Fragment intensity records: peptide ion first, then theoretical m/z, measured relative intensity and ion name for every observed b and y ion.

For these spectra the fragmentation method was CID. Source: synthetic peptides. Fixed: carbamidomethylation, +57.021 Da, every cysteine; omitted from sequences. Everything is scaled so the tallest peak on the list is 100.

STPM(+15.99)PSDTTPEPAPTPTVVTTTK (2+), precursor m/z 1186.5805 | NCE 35
349.208 -- 1 [y3]
433.175 -- 1 [b4]
450.256 -- 2 [y4]
530.228 -- 1 [b5]
549.324 -- 2 [y5]
558.319 -- 1 [y11^2+]
606.845 -- 1 [y12^2+]
617.260 -- 1 [b6]
648.393 -- 1 [y6]
671.367 -- 1 [y13^2+]
719.893 -- 1 [y14^2+]
732.287 -- 1 [b7]
749.440 -- 1 [y7]
770.417 -- 1 [y15^2+]
820.941 -- 1 [y16^2+]
833.335 -- 1 [b8]
846.493 -- 7 [y8]
878.454 -- 1 [y17^2+]
934.382 -- 5 [b9]
947.541 -- 1 [y9]
970.497 -- 24 [y19^2+]
1031.435 -- 1 [b10]
1044.594 -- 15 [y10]
1092.541 -- 100 [y21^2+]
1115.631 -- 1 [y11]
1160.478 -- 6 [b11]
1212.683 -- 24 [y12]
1328.568 -- 4 [b13]
1341.726 -- 1 [y13]
1425.620 -- 1 [b14]
1438.779 -- 52 [y14]
1526.668 -- 3 [b15]
1539.826 -- 8 [y15]
1623.721 -- 1 [b16]
1640.874 -- 9 [y16]
1724.768 -- 1 [b17]
1755.901 -- 2 [y17]
1823.837 -- 2 [b18]
1842.933 -- 1 [y18]
1922.905 -- 3 [b19]
1939.986 -- 7 [y19]

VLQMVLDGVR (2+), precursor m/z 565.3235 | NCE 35
175.119 -- 13 [y1]
213.160 -- 20 [b2]
274.187 -- 8 [y2]
280.164 -- 1 [y5^2+]
329.698 -- 3 [y6^2+]
331.209 -- 46 [y3]
341.218 -- 38 [b3]
395.218 -- 3 [y7^2+]
446.236 -- 60 [y4]
459.247 -- 100 [y8^2+]
472.259 -- 25 [b4]
515.789 -- 15 [y9^2+]
559.320 -- 74 [y5]
571.327 -- 6 [b5]
658.388 -- 43 [y6]
684.411 -- 38 [b6]
789.429 -- 71 [y7]
799.438 -- 21 [b7]
856.460 -- 8 [b8]
917.487 -- 55 [y8]
955.528 -- 34 [b9]
1030.571 -- 1 [y9]

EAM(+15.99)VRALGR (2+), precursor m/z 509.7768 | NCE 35
175.119 -- 6 [y1]
201.087 -- 2 [b2]
232.140 -- 8 [y2]
302.150 -- 1 [b5^2+]
336.219 -- 5 [y6^2+]
345.224 -- 6 [y3]
348.122 -- 2 [b3]
394.210 -- 1 [b7^2+]
409.737 -- 5 [y7^2+]
416.262 -- 17 [y4]
422.721 -- 3 [b8^2+]
445.255 -- 100 [y8^2+]
447.191 -- 4 [b4]
572.363 -- 3 [y5]
603.292 -- 6 [b5]
671.431 -- 3 [y6]
674.329 -- 2 [b6]
787.413 -- 5 [b7]
818.466 -- 1 [y7]
844.435 -- 10 [b8]
889.504 -- 2 [y8]

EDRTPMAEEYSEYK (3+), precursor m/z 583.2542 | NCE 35
201.093 -- 10 [b3^2+]
220.113 -- 1 [y3^2+]
245.077 -- 2 [b2]
300.143 -- 8 [b5^2+]
310.176 -- 27 [y2]
345.161 -- 11 [y5^2+]
365.663 -- 12 [b6^2+]
401.178 -- 29 [b3]
401.182 -- 29 [b7^2+]
409.682 -- 7 [y6^2+]
439.219 -- 25 [y3]
465.703 -- 58 [b8^2+]
474.203 -- 27 [y7^2+]
502.226 -- 8 [b4]
509.722 -- 58 [y8^2+]
526.251 -- 81 [y4]
530.224 -- 42 [b9^2+]
575.242 -- 55 [y9^2+]
599.278 -- 1 [b5]
611.756 -- 31 [b10^2+]
623.768 -- 7 [y10^2+]
655.272 -- 10 [b11^2+]
674.292 -- 4 [y11^2+]
689.314 -- 100 [y5]
719.793 -- 30 [b12^2+]
730.319 -- 23 [b6]
801.325 -- 35 [b13^2+]
801.356 -- 35 [b7]
809.856 -- 5 [y13^2+]
818.357 -- 75 [y6]
930.399 -- 12 [b8]
947.399 -- 37 [y7]
1018.436 -- 27 [y8]
1059.441 -- 4 [b9]
1149.477 -- 1 [y9]

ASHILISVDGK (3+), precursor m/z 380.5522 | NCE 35
147.113 -- 2 [y1]
159.076 -- 7 [b2]
160.084 -- 1 [y3^2+]
204.134 -- 17 [y2]
205.113 -- 1 [b4^2+]
209.618 -- 4 [y4^2+]
253.134 -- 26 [y5^2+]
261.655 -- 7 [b5^2+]
309.676 -- 23 [y6^2+]
318.197 -- 40 [b6^2+]
319.161 -- 27 [y3]
361.713 -- 21 [b7^2+]
366.219 -- 2 [y7^2+]
409.219 -- 4 [b4]
411.248 -- 4 [b8^2+]
418.230 -- 21 [y4]
468.761 -- 18 [b9^2+]
491.290 -- 1 [y9^2+]
497.272 -- 1 [b10^2+]
505.262 -- 100 [y5]
522.303 -- 29 [b5]
534.806 -- 5 [y10^2+]
618.346 -- 9 [y6]
635.388 -- 19 [b6]
722.420 -- 3 [b7]
731.430 -- 1 [y7]
821.488 -- 1 [b8]
844.514 -- 1 [y8]

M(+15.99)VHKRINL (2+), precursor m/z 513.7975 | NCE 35
246.145 -- 5 [y2]
247.111 -- 5 [b2]
322.216 -- 1 [y5^2+]
334.687 -- 9 [b5^2+]
359.229 -- 4 [y3]
384.170 -- 16 [b3]
390.746 -- 100 [y6^2+]
391.229 -- 100 [b6^2+]
440.280 -- 24 [y7^2+]
448.250 -- 65 [b7^2+]
515.330 -- 1 [y4]
643.425 -- 33 [y5]
668.366 -- 5 [b5]
780.484 -- 33 [y6]
781.450 -- 20 [b6]
879.552 -- 1 [y7]
895.493 -- 1 [b7]

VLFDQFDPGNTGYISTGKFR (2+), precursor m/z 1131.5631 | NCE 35
322.187 -- 1 [y2]
360.228 -- 1 [b3]
450.282 -- 1 [y3]
475.255 -- 2 [b4]
507.304 -- 3 [y4]
565.304 -- 1 [y10^2+]
603.314 -- 5 [b5]
608.352 -- 2 [y5]
622.325 -- 1 [y11^2+]
695.383 -- 8 [y6]
699.362 -- 5 [y13^2+]
750.382 -- 3 [b6]
756.876 -- 1 [y14^2+]
808.468 -- 5 [y7]
830.410 -- 1 [y15^2+]
865.409 -- 28 [b7]
894.439 -- 7 [y16^2+]
951.953 -- 3 [y17^2+]
962.462 -- 1 [b8]
970.973 -- 1 [b18^2+]
971.531 -- 2 [y8]
1019.483 -- 1 [b9]
1028.552 -- 5 [y9]
1044.507 -- 1 [b19^2+]
1082.029 -- 1 [y19^2+]
1133.526 -- 1 [b10]
1234.574 -- 1 [b11]
1243.643 -- 1 [y11]
1291.595 -- 1 [b12]
1300.664 -- 2 [y12]
1397.717 -- 100 [y13]
1454.659 -- 1 [b13]
1512.744 -- 6 [y14]
1567.743 -- 1 [b14]
1654.775 -- 1 [b15]
1659.812 -- 2 [y15]
1755.822 -- 1 [b16]
1787.871 -- 1 [y16]
1812.844 -- 1 [b17]
1902.898 -- 1 [y17]
1940.939 -- 1 [b18]